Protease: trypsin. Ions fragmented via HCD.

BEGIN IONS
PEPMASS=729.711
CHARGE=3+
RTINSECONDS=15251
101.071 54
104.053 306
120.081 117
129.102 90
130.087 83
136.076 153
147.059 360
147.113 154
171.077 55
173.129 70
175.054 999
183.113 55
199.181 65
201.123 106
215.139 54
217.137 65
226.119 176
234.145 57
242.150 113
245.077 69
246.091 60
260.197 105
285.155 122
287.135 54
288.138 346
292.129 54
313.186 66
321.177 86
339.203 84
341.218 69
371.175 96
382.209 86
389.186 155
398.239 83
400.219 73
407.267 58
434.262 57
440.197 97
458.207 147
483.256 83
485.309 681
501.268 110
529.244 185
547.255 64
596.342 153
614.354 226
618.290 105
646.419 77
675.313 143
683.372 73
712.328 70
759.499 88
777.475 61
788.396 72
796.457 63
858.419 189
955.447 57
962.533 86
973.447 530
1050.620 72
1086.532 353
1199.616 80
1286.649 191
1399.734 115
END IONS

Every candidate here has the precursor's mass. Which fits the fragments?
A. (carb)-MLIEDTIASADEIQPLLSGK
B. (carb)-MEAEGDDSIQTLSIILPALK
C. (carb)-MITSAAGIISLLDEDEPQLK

C fits best.

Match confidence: 90%
Labelled peaks: y1 (147.11), y2 (260.20), y4 (485.31), y5 (614.35), y7 (858.42), y8 (973.45), y9 (1086.53), y10 (1199.62), y11 (1286.65), y12 (1399.73), b1 (175.05), b2 (288.14), b3 (389.19), b5 (547.26), b6 (618.29), b7 (675.31), b8 (788.40), y1-H2O (129.10), y1-NH3 (130.09), y5-H2O (596.34), b3-H2O (371.18), b4-H2O (458.21), b5-H2O (529.24), a1 (147.06), internal-IS-CO (173.13), internal-IS-H2O (183.11), internal-IS (201.12), internal-IT (215.14), internal-PQ (226.12), internal-QL (242.15), internal-DE (245.08), internal-SAAG (287.14), internal-AAGI (313.19), internal-PQL (339.20), Imm-Q (101.07), Imm-M (104.05)